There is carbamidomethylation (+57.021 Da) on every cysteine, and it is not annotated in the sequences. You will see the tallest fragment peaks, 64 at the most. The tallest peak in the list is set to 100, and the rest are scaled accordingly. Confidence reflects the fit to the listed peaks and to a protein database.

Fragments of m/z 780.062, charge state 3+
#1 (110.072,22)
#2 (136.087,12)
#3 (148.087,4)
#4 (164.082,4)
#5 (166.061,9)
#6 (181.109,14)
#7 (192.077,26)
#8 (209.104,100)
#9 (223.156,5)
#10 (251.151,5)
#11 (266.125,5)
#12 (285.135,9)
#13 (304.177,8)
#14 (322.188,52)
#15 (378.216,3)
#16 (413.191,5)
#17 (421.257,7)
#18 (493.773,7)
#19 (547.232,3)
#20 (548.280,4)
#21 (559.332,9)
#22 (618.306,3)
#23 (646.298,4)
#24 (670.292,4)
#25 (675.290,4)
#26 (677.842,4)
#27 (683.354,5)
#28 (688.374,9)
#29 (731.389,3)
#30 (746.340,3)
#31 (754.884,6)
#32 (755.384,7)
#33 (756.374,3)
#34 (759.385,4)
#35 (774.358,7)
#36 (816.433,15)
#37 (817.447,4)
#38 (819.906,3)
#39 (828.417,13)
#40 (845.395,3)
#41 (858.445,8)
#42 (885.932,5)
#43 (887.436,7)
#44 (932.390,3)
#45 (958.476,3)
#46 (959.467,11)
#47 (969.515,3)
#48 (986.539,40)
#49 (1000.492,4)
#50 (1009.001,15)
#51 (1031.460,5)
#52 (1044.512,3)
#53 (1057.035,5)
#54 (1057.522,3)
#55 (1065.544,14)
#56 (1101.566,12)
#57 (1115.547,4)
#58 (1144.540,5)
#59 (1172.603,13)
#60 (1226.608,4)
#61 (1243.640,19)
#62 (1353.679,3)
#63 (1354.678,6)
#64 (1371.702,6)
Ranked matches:
1. AHLVFDFHQAVDGLQEVQRQ(+0.98) (confidence 40%)
2. AHLVFDFHQAVDGLQ(+0.98)EVQRQ (confidence 30%)
3. AHLVFDFHQAVDGLQEVQ(+0.98)RQ (confidence 20%)
Same sequence; the site is what is uncertain.
Source protein: Adenylosuccinate synthetase isozyme 1 (ADSS1, Q8N142) | Location: 134-153 | Measured neutral mass: 2337.164 Da
Peak labels for the first candidate:
ion	m/z
immonium H	110.072
a2	181.109
b2	209.104
internal-HL-CO	223.156
internal-HL	251.151
internal-HQ	266.125
internal-FH	285.135
b3-H2O	304.177
b3	322.188
b4	421.257
internal-FDFH	547.232
b9^2	548.280
y12-NH3^2	677.842
b6	683.354
y13^2	754.884
y13^2+i	755.384
y14-NH3^2	819.906
y14^2	828.417
y15^2	885.932
y16^2	959.467
y17-NH3^2	1000.492
y17^2	1009.001
y18-NH3^2	1057.035
y18^2	1065.544
y10	1172.603
y11-NH3	1226.608
y11	1243.640
y12-H2O	1353.679
y12-NH3	1354.678
y12	1371.702

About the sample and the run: The biological material was derived from Homo sapiens. Note that fragmentation was by HCD.